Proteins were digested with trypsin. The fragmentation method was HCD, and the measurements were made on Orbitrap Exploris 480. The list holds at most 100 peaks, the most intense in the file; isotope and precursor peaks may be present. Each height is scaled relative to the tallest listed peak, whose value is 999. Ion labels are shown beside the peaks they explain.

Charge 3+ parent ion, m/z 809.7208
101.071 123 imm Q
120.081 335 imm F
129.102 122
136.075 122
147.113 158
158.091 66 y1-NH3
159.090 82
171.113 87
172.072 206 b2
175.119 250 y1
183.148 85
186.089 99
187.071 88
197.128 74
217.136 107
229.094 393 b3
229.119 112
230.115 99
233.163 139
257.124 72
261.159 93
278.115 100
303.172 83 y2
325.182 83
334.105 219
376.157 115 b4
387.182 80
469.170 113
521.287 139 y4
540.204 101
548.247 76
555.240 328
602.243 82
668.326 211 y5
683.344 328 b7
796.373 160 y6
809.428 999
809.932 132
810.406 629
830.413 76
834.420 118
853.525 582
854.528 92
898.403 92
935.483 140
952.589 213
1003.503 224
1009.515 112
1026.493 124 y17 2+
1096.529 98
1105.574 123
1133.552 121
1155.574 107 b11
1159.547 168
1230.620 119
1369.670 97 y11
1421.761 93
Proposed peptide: NGGFPPLM(ox)IDPIDFTQM(ox)FAQR
Chance of being right: 0.99
Formula: C109H163N27O32S2
Calculated mass: 2426.1399 Da
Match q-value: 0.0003
Precursor neutral mass: 2426.141 Da
Order not shown by the fragments: N1-G2, P5-L7, M8-D10, I12-T15, F18-A19